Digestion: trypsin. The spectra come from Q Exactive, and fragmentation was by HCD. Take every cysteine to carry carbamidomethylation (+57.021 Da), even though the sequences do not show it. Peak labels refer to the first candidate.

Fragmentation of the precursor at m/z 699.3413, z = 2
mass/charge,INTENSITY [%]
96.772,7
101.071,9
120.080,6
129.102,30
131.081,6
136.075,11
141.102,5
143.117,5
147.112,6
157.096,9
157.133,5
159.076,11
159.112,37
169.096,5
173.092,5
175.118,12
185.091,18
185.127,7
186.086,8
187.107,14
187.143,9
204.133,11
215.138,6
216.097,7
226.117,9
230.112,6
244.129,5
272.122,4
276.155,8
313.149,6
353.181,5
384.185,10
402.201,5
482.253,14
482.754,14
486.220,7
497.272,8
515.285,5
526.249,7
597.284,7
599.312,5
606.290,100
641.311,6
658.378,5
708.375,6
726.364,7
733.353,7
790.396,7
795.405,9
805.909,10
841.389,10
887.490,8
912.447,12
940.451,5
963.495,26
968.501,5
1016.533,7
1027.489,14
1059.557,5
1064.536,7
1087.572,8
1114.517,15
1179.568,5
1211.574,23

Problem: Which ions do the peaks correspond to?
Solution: y2 at 276.155; y4 at 526.249; y6 at 726.364; y7 at 841.389; y8 at 940.451; y9 at 1027.489; y10 at 1114.517; y11 at 1211.574; y11++ at 606.290; b2 at 187.107; y11-H2O++ at 597.284; b2-H2O at 169.096; b4-H2O at 353.181; a2 at 159.112; internal PSS at 272.122; internal PSSVD at 486.220; Imm-Y at 136.075

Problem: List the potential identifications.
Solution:
- SVPSSVDSISYKE (0.99)

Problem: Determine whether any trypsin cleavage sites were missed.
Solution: No cut occurred after K12, so the count is 1.

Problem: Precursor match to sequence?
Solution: From the calculated m/z, 699.3434, an error of -3.0 ppm follows.

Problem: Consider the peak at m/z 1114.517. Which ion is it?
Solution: Peak at m/z 1114.517, assigned y10: the last 10 residues (SSVDSISYKE), charge 1+.